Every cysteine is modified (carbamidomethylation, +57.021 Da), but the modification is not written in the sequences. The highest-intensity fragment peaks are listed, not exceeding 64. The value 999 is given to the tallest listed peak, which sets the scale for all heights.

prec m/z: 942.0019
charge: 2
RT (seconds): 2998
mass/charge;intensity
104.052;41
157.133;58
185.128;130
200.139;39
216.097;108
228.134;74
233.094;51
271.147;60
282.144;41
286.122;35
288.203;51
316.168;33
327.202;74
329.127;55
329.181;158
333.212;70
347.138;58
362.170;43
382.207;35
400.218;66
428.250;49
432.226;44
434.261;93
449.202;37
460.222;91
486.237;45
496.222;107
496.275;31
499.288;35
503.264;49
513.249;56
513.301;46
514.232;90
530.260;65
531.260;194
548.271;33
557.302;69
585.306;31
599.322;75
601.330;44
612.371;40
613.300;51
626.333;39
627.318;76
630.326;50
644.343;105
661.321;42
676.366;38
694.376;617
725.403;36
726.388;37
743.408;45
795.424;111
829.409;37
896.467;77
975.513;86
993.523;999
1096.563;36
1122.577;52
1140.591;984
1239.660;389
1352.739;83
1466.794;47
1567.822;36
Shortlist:
- IAMTNLVFPTTPYTSVK (0.99)
Modified residues: none
Molecular formula: C87H139N19O25S
Error: -0.9 ppm
Explained intensity: 84%
Neutral mass: 1881.989 Da
Explained peaks:
| m/z | ion |
|---|---|
| 333.21 | y3 |
| 434.26 | y4 |
| 694.38 | y6 |
| 795.42 | y7 |
| 896.47 | y8 |
| 993.52 | y9 |
| 1140.59 | y10 |
| 1239.66 | y11 |
| 1352.74 | y12 |
| 1466.79 | y13 |
| 1567.82 | y14 |
| 185.13 | b2 |
| 316.17 | b3 |
| 531.26 | b5 |
| 644.34 | b6 |
| 743.41 | b7 |
| 676.37 | y6-H2O |
| 975.51 | y9-H2O |
| 1122.58 | y10-H2O |
| 513.25 | b5-H2O |
| 514.23 | b5-NH3 |
| 626.33 | b6-H2O |
| 627.32 | b6-NH3 |
| 725.40 | b7-H2O |
| 726.39 | b7-NH3 |
| 157.13 | a2 |
| 503.26 | a5 |
| 200.14 | int NL-CO |
| 216.10 | int TN |
| 228.13 | int NL |
| 233.09 | int MT |
| 327.20 | int NLV |
| 329.13 | int MTN-H2O |
| 329.18 | int TNL |
| 347.14 | int MTN |
| 362.17 | int TPY |
| 428.25 | int TNLV |
| 449.20 | int PYTS |
| 460.22 | int MTNL |
| 548.27 | int PYTSV |
| 661.32 | int PTTPYT |
| 104.05 | immonium M |

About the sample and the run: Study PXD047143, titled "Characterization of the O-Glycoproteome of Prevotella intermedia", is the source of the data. The material is from Prevotella intermedia ATCC 25611 = DSM 20706. Protease for the digest: trypsin. The mass spectrometer used for acquisition was Orbitrap Fusion Lumos.